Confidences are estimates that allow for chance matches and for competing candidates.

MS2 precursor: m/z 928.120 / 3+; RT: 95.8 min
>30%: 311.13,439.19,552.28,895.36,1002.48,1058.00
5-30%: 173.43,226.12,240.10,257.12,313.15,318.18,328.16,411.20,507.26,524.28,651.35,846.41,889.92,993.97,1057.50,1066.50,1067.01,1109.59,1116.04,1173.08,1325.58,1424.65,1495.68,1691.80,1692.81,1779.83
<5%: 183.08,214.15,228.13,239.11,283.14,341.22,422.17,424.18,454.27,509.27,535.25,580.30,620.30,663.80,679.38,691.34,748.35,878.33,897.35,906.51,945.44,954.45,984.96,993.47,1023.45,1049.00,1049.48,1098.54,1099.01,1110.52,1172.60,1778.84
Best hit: [Gln->pyro-Glu]-QAQQIVQPQSPVAVSQSKPGC[Carboxymethyl]FDNGK
Confidence in the match: 99%
Chemical formula: C119H188N34O41S
Theoretical neutral mass: 2781.3392 Da
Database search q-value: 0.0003
Protein match: Fibronectin (Fn1, P11276)
Taxon: Mus musculus
Precursor neutral mass: 2781.338 Da
Fragment ions: 183.08 [b2], 226.12 [int. QP], 228.13 [int. VQ], 257.12 [int. QQ], 283.14 [a3], 311.13 [b3], 313.15 [int. PQS], 318.18 [y3], 328.16 [int. AQQ], 341.22 [int. QIV], 411.20 [a4], 422.17 [b4-NH3], 439.19 [b4], 454.27 [int. PVAVS], 509.27 [int. PQSPV], 524.28 [a5], 535.25 [b5-NH3], 552.28 [b5], 651.35 [b6], 748.35 [y14^2], 846.41 [y16^2], 878.33 [y8-NH3], 889.92 [y17^2], 895.36 [y8], 945.44 [y18-NH3^2], 993.47 [y19-H2O^2], 993.97 [y19-NH3^2], 1002.48 [y19^2], 1023.45 [y9], 1057.50 [y20-H2O^2], 1058.00 [y20-NH3^2], 1066.50 [y20^2], 1067.01 [y20^2 isotope], 1116.04 [y21^2], 1325.58 [y12], 1424.65 [y13], 1495.68 [y14], 1691.80 [y16], 1692.81 [y16 isotope], 1778.84 [y17]

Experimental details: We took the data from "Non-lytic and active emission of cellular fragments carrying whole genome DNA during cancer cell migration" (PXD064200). The sample was taken from Mus musculus. EV proteins from 200 ml conditioned medium; 20 µg in-gel stacking, DTT reduction, alkylation, trypsin; C18 nanoLC 3 h gradient; Orbitrap Fusion DDA, MS1 120k, HCD 15k, top speed. The digestion used trypsin. The mass spectrometer used for acquisition was Orbitrap Fusion.